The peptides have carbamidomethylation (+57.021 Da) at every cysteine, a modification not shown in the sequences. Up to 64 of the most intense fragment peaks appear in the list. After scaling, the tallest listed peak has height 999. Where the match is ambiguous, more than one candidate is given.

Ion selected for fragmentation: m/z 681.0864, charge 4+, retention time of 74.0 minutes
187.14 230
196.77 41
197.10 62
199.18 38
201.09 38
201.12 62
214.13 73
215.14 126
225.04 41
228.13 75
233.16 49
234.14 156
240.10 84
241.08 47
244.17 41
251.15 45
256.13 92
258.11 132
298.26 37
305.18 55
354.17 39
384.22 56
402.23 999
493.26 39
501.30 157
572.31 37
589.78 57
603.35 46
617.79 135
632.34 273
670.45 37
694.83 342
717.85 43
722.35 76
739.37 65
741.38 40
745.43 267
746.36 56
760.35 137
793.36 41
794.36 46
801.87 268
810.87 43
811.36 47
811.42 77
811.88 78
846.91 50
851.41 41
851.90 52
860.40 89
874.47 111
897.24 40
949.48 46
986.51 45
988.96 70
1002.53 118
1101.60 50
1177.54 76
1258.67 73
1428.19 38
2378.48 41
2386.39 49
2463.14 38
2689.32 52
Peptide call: GRPAPAFNHNDGPGMTVQEIMVPASK
Assignment confidence: firm
Also possible: none
Molecular formula: C117H185N35O36S2
Intensity explained: 68%
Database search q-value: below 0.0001
Residues whose order the peaks leave open: G1-R2, P3-N8, H9-D11, P13-G14, S25-K26
Peak labels: 402.23: y4 | 694.83: b14++ | 632.34: y6 | 801.87: b16-H2O++ | 745.43: y7 | 501.30: y5 | 234.14: y2 | 760.35: b15++ | 617.79: b12++ | 258.11: internal-QE | 1002.53: y9 | 874.47: y8 | 256.13: internal-PAS | 860.40: b17++ | 240.10: internal-QE-H2O | 811.42: b8 | 1177.54: b11 | 228.13: internal-VQ | 214.13: b2 | 988.96: b19++ | 201.12: internal-TV | 197.10: b2-NH3 | 384.22: y4-H2O | 305.18: y3 | 851.90: b17-NH3++ | 1101.60: y10 | 810.87: b16++ | 851.41: b17-H2O++

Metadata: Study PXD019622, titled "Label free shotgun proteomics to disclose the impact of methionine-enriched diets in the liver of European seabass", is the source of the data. The sample was obtained from Dicentrarchus labrax. Experimental condition: material: liver; time: 85 days of feeding. Protein cleavage by trypsin. What were the spectra measured on? Q Exactive.